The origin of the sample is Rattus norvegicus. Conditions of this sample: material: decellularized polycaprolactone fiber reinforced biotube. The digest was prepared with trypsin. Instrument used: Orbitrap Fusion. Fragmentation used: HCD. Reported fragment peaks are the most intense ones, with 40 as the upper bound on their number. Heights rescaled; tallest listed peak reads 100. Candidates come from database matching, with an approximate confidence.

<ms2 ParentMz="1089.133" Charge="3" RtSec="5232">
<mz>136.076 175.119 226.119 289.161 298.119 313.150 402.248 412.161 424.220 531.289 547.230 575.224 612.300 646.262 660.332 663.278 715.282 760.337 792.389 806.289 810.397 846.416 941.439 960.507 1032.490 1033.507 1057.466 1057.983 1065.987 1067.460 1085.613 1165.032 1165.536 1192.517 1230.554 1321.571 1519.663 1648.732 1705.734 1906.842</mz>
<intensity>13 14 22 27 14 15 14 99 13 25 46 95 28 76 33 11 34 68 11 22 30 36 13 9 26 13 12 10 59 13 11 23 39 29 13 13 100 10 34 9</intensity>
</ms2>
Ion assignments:
Y immonium 136.076
y1 175.119
internal PQ 226.119
y2 289.161
b2 298.119
internal PQS 313.150
y3 402.248
b3 412.161
internal PTPQ 424.220
y4 531.289
a4 547.230
b4 575.224
internal PQSLGE 612.300
b5 646.262
y5 660.332
y11 2+ 760.337
b6 806.289
y6 846.416
y7 1032.490
y17-NH3 2+ 1057.466
y17 2+ 1065.987
y19 2+ 1165.032
y19 2+ 13C 1165.536
y8 1192.517
y20 2+ 1230.554
y9 1321.571
y11 1519.663
y13 1705.734
Peptide call: [Gln->pyro-Glu]-QWNYAC[Carbamidomethyl]MPTPQSLGEPTEC[Carbamidomethyl]WWEEINR
Certainty: high, 99%
Modifications: cyclisation to pyroglutamate on the N-terminus, carbamidomethylation on C6 and carbamidomethylation on C19 | Elemental formula: C144H201N37O45S3 | Monoisotopic mass: 3264.3739 Da | Cleavages seen: 18 of 25 | Observed mass: 3264.377 Da | Stretches of unproven order: Q1-W2, P8-T9, P10-L13, G14-E15, P16-T17